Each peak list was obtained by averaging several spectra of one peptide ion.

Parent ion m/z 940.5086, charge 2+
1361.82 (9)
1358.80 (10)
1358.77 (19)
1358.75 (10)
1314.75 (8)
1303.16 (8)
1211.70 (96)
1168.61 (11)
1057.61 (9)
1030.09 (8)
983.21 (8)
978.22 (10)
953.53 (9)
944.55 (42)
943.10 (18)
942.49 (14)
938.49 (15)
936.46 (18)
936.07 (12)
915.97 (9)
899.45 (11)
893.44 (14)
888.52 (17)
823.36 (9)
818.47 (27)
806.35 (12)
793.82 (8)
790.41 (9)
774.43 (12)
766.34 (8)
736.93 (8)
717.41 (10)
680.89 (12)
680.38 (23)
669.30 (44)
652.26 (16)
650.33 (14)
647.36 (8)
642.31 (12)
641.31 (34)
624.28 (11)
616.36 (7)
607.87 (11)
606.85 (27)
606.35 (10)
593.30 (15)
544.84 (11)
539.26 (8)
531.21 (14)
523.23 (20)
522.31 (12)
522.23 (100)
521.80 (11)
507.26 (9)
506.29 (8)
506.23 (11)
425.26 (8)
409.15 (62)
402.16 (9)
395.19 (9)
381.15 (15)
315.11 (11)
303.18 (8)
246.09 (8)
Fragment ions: 246.09: b2; 303.18: y3; 381.15: a3; 409.15: b3; 522.23: b4; 523.23: b4 M+1; 606.35: y13^2; 616.36: y6; 641.31: a5; 642.31: a5 M+1; 652.26: b5-17; 669.30: b5; 717.41: y7; 766.34: b6; 774.43: y8; 806.35: b7-17; 823.36: b7; 936.46: b8; 944.55: y10; 1057.61: y11; 1211.70: y13; 1358.77: y14
Best hit: NMYLFPGIGLGTLLSGAR
How sure: 99%
Mods: none; Elemental formula: C86H138N22O23S; Bond coverage: 11 of 17; Order not shown by the fragments: N1-M2, G9-L10, L13-S15, G16-R18

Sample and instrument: Sample origin: Zea mays. Method used for fragmentation: CID.